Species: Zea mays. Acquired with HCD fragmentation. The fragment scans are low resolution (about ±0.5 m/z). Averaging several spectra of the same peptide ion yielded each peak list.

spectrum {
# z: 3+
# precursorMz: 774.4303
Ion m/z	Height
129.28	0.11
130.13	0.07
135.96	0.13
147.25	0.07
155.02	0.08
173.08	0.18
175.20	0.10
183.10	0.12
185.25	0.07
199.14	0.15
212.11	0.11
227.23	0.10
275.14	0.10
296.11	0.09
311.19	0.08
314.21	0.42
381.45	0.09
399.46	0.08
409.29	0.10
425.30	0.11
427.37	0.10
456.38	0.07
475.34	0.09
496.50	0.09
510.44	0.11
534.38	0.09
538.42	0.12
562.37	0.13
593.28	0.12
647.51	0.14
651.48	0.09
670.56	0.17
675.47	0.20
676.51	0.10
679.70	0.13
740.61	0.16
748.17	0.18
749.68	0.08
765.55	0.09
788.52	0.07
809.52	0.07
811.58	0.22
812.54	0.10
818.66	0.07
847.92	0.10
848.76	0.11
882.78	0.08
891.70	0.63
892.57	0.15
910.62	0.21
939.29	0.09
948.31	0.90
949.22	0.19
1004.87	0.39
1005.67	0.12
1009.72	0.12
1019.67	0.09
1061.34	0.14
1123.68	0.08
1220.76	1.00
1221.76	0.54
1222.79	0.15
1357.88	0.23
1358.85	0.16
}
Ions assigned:
175.20 → y1
740.61 → y6
811.58 → y7
910.62 → y8
1009.72 → y9
1123.68 → y10
562.37 → y10(2+)
1220.76 → y11
1357.88 → y12
679.70 → y12(2+)
748.17 → y13(2+)
847.92 → y15(2+)
891.70 → y16(2+)
948.31 → y17(2+)
1004.87 → y18(2+)
1061.34 → y19(2+)
314.21 → b3
427.37 → b4
939.29 → y17-H2O(2+)
183.10 → b2-H2O
409.29 → b4-H2O
809.52 → b8-H2O
812.54 → y7+i
1221.76 → y11+i
1358.85 → y12+i
Peptide: EALILSSLHHPNVVAFYGVVR - firm, 99%
Modified residues: none | Formula: C108H169N29O28 | Calculated monoisotopic mass: 2320.2692 Da | Order not fixed by the main ion series: E1-A2, S7-L8, F16-V20